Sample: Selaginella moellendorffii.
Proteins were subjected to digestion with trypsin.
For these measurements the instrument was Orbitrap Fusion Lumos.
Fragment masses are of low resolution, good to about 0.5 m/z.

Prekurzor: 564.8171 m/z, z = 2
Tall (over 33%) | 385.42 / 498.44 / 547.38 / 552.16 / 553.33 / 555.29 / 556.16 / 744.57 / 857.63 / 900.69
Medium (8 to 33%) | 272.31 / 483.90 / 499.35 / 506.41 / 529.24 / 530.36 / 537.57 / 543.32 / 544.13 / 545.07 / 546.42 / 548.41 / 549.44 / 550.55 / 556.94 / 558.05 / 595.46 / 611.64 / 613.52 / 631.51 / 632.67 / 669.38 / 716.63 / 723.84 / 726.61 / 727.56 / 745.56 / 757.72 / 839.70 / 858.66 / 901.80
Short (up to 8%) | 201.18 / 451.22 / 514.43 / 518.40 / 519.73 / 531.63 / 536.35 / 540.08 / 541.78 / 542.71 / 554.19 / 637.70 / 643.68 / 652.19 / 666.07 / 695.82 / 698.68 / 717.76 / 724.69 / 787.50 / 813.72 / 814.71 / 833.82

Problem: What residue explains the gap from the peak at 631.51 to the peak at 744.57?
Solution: Difference 113.06, in line with leucine or isoleucine (L/I) (residue mass 113.08).

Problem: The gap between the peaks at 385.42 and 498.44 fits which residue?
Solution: The gap amounts to 113.02; the matching residue is leucine or isoleucine (L/I) at residue mass 113.08.

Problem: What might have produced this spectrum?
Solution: DLSDSLLLPR, probability 99%

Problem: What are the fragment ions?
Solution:
ion	m/z
y2	272.31
y3	385.42
y4	498.44
y5	611.64
y6	698.68
y7	813.72
y8	900.69
b5	518.40
b6	631.51
b7	744.57
b8	857.63
b6-H2O	613.52
b7-H2O	726.61
b8-H2O	839.70
a2	201.18
precursor-H2O 2+	556.16
y4 isotope	499.35
b6 isotope	632.67
b7-H2O isotope	727.56
b7 isotope	745.56
b8 isotope	858.66
y8 isotope	901.80